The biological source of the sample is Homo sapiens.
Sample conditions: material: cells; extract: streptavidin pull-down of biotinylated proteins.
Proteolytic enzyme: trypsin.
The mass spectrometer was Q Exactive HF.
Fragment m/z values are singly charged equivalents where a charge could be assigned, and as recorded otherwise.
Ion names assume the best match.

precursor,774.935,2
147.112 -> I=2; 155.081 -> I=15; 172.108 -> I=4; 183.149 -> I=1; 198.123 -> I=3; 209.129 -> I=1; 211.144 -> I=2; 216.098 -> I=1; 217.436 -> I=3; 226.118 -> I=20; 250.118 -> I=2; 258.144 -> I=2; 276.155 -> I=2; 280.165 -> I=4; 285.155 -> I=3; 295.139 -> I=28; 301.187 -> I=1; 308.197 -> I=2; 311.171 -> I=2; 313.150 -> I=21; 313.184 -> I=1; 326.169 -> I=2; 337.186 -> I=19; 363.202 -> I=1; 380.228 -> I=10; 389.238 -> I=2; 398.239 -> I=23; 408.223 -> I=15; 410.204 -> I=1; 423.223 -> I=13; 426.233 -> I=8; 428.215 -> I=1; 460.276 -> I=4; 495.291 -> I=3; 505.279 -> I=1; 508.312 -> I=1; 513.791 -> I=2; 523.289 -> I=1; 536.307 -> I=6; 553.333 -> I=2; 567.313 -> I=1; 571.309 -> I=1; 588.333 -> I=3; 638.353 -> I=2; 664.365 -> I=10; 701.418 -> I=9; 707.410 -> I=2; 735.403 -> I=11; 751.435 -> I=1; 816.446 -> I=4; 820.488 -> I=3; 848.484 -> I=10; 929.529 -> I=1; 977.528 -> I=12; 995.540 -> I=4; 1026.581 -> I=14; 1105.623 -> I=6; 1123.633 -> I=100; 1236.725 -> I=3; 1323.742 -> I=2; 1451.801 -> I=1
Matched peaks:
ion	m/z
y1	147.11
y2	276.16
y3	389.24
y4	460.28
y5	588.33
y6	701.42
y7	816.45
y8	929.53
y9	1026.58
y9^2	513.79
y10	1123.63
y11	1236.73
y12	1323.74
y14	1451.80
b2	155.08
b3	226.12
b4	313.15
b5	426.23
b6	523.29
y2-H2O	258.14
y5-NH3	571.31
y10-H2O	1105.62
b4-H2O	295.14
b5-H2O	408.22
b6-H2O	505.28
a3	198.12
a4	285.16
a5	398.24
a6	495.29
internal-LP-CO	183.15
internal-LP	211.14
internal-GAS	216.10
internal-LPP	308.20
internal-LQA	313.18
internal-PLD	326.17
internal-PPLD	423.22
internal-DLQA	428.22
internal-PPLDL	536.31
internal-PLDLQ	567.31
internal-PLDLQA	638.35
internal-PPLDLQ	664.37
Interpretation: PGASLPPLDLQALEK
Confidence in the match: 99%
Modified residues: none
Cleavages seen: 14 of 14
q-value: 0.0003
Source protein: Pyruvate carboxylase, mitochondrial (PC, P11498)
Position in protein: 978-992
Species: Homo sapiens